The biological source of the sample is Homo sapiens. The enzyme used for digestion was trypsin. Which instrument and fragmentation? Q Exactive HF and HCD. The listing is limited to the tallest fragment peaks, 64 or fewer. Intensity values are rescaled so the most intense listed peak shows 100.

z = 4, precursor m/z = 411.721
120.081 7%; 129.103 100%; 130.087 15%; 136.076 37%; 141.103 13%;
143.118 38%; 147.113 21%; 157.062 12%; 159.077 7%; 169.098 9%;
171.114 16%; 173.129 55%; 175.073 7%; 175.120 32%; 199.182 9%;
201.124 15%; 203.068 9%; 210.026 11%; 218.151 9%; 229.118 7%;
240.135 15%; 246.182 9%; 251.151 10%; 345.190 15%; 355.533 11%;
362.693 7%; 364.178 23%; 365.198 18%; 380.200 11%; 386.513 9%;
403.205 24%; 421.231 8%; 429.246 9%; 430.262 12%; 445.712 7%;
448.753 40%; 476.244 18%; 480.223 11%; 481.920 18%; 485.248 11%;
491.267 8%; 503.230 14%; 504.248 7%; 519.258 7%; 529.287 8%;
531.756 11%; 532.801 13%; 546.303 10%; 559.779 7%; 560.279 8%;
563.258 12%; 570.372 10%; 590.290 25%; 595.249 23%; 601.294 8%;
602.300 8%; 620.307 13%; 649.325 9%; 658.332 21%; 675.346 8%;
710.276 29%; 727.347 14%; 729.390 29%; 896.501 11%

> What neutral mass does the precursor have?
1642.855 Da. Working: subtract the proton mass 1.00728 from the m/z, then multiply by 4.

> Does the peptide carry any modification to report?
Modifications to report: none.

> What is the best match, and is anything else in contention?
TVKEEAEKPEREAK (near certain, 99%)

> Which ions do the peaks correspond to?
y1+ at 147.113, y2+ at 218.151, y6+ at 729.390, y6++ at 365.198, y7++ at 429.246, y9++ at 529.287, y12+++ at 481.920, b2+ at 201.124, b6+ at 658.332, b12+++ at 476.244, y1-H2O+ at 129.103, y1-NH3+ at 130.087, y8-NH3++ at 485.248, y11-H2O++ at 649.325, a2+ at 173.129

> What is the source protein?
Glucosidase 2 subunit beta (PRKCSH, P14314), residues 178 to 191.